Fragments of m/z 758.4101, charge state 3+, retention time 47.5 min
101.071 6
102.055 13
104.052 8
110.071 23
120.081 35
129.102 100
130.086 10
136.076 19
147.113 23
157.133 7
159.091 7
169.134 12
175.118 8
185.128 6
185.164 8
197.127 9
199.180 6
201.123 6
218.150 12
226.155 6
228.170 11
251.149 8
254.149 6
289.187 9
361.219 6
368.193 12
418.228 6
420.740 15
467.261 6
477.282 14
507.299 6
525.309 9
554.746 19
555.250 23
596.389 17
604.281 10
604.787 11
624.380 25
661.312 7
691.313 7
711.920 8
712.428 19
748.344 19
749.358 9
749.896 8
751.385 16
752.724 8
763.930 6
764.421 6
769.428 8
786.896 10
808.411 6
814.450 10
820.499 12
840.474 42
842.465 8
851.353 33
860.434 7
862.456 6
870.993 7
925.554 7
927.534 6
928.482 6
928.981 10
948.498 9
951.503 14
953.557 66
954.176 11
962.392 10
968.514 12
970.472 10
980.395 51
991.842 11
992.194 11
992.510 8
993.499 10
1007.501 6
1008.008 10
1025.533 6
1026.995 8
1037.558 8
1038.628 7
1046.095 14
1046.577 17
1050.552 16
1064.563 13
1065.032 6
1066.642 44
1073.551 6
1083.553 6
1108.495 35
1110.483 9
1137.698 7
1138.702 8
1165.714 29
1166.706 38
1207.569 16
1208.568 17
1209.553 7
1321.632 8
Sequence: ALRELWAIIVKECGGSEEAAK
Assignment confidence: 0.90
Mods: none
Elemental formula: C100H165N27O31S
Theoretical neutral mass: 2272.1886 Da
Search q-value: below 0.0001
Species: Akkermansia muciniphila
Precursor neutral mass: 2272.208 Da
Stretches of unproven order: A1-L2, R3-W6, G15-E17
Ion assignments:
imm. E 102.055
y1-H2O+ 129.102
y1-NH3+ 130.086
y1+ 147.113
a2+ 157.133
imm. W 159.091
b2+ 185.128
y2-NH3+ 201.123
y2+ 218.150
y3+ 289.187
y4+ 418.228
b7++ 420.740
b8++ 477.282
b9-NH3++ 525.309
y11++ 554.746
y11++ iso1 555.250
y12++ 604.281
y12++ iso1 604.787
y7+ 691.313
b12++ 711.920
y8+ 748.344
precursor-NH3+++ 752.724
b6+ 769.428
b7+ 840.474
y9+ 851.353
a8+ 925.554
b17++ 928.482
b17++ iso1 928.981
b8+ 953.557
y10-H2O+ 962.392
y10+ 980.395
b9+ 1066.642
y11+ 1108.495
b10+ 1165.714
y12+ 1207.569
y12+ iso1 1208.568

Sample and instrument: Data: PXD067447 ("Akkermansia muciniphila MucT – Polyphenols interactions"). Organism: Akkermansia muciniphila ATCC BAA-835. The sample: strain: MucT (ATCC BAA-835); material: cells; medium: basal medium; treatment: vehicle control; time: 21 h. Proteolysis was carried out with trypsin. Instrument used: Orbitrap Exploris 480. Fragmentation used: HCD.